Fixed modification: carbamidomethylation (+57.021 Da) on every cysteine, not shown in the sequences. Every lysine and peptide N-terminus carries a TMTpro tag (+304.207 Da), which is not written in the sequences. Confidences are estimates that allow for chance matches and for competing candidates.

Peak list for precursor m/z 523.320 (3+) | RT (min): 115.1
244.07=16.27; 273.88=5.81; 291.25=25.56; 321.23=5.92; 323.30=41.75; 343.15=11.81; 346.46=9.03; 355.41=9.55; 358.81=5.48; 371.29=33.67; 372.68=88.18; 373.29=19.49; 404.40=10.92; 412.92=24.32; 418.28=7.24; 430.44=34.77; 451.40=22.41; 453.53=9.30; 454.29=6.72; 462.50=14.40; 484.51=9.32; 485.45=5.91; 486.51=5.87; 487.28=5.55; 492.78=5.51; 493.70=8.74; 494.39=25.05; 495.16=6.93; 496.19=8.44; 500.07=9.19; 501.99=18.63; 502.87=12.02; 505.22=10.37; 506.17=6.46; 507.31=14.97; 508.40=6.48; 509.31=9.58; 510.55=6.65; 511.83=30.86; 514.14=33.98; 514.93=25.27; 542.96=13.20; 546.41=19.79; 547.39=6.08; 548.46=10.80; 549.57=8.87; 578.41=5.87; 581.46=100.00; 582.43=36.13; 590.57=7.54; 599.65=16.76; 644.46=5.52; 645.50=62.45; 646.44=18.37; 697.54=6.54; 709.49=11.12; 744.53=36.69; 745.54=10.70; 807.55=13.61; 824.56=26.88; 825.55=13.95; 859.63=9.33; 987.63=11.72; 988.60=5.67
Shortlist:
1. LQVVDQPLPVR [confident]
Chemical formula: C65[13C]7H123N17[15N]2O19
Intensity explained: 59%
Backbone bonds with an ion: 9 of 10
From protein: Fatty acid synthase (FASN, P49327)
Location: 374-384
Species: Homo sapiens
Neutral mass: 1566.938 Da
Fragment assignments: 371.29 [y3], 484.51 [y4], 581.46 [y5], 291.25 [y5(2+)], 709.49 [y6], 355.41 [y6(2+)], 824.56 [y7], 412.92 [y7(2+)], 462.50 [y8(2+)], 511.83 [y9(2+)], 418.28 [b1], 546.41 [b2], 645.50 [b3], 323.30 [b3(2+)], 744.53 [b4], 859.63 [b5], 430.44 [b5(2+)], 987.63 [b6], 494.39 [b6(2+)], 542.96 [b7(2+)], 599.65 [b8(2+)], 697.54 [b10(2+)], 590.57 [b8-18(2+)], 547.39 [b2 13C], 582.43 [y5 13C], 646.44 [b3 13C], 745.54 [b4 13C], 825.55 [y7 13C], 988.60 [b6 13C]

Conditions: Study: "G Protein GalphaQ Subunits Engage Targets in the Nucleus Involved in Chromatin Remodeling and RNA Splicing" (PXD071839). Source organism: Homo sapiens. The sample: strain: HEK293A; material: cells; extract: streptavidin pulldown of biotinylated proteins; multiplexed conditions: Galphaq(Q209L)-TurboID, Galphaq(wild type)-TurboID, TurboID-CaaX control. The proteins had been digested by trypsin. Precursors were fragmented using CID; instrument: Orbitrap Fusion. Fragments were measured at unit resolution, so match them within 0.5 m/z.